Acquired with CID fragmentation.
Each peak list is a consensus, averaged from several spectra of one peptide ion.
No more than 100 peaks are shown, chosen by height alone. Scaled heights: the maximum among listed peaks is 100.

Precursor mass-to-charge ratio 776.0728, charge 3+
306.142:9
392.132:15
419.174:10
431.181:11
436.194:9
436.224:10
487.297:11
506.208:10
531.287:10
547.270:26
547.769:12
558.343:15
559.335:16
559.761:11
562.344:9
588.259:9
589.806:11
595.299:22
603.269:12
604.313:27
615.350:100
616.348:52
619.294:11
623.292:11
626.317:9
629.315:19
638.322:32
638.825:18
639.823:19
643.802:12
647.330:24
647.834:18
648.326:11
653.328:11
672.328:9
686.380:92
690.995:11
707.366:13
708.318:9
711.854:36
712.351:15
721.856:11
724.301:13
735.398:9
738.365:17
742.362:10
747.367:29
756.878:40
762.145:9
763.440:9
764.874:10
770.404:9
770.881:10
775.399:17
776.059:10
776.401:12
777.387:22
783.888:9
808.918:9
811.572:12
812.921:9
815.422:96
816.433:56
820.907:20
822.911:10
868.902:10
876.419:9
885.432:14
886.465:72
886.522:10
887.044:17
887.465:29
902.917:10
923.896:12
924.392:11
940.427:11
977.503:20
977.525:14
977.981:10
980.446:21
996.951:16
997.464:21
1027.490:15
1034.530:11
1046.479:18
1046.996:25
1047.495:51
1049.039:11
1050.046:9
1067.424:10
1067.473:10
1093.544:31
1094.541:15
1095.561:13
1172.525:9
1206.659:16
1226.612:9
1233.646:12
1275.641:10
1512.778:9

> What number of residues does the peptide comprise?
21 residues in total.

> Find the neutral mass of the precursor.
That works out to 2325.197 Da: (m/z − 1.00728) × 3.

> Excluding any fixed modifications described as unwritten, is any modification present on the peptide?
Nope.

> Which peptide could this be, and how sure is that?
- TQEEIHELLLSFAEAGANVVR (0.99)

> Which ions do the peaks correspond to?
306.142 (int(SFA)), 487.297 (y4), 547.270 (b9^2+), 547.769 (b9^2+ isotope), 558.343 (y5), 595.299 (b10-NH3^2+), 615.350 (y6), 616.348 (y6 isotope), 638.322 (b11-H2O^2+), 638.825 (b11-H2O^2+ isotope), 647.330 (b11^2+), 647.834 (b11^2+ isotope), 648.326 (b11^2+ 2nd isotope), 686.380 (y7), 711.854 (b12-H2O^2+), 712.351 (b12-H2O^2+ isotope), 738.365 (b6), 747.367 (b13-H2O^2+), 770.404 (p-NH3^3+), 776.059 (p^3+), 776.401 (p^3+ isotope), 815.422 (y8), 816.433 (y8 isotope), 820.907 (b14^2+), 876.419 (b16-NH3^2+), 886.465 (y9), 887.465 (y9 isotope), 977.503 (b18^2+), 980.446 (b8), 1049.039 (y19^2+), 1093.544 (b9), 1094.541 (b9 isotope), 1095.561 (b9 2nd isotope), 1206.659 (b10), 1233.646 (y12), 1275.641 (b11-H2O)

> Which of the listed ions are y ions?
y4, y5, y6, y7, y8, y9, y12 and y19.

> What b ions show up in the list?
b6, b8, b9, b10, b11, b14 and b18.

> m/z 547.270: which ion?
The identity of the m/z 547.270 peak is b9^2+: the first 9 residues (TQEEIHELL), charge 2+.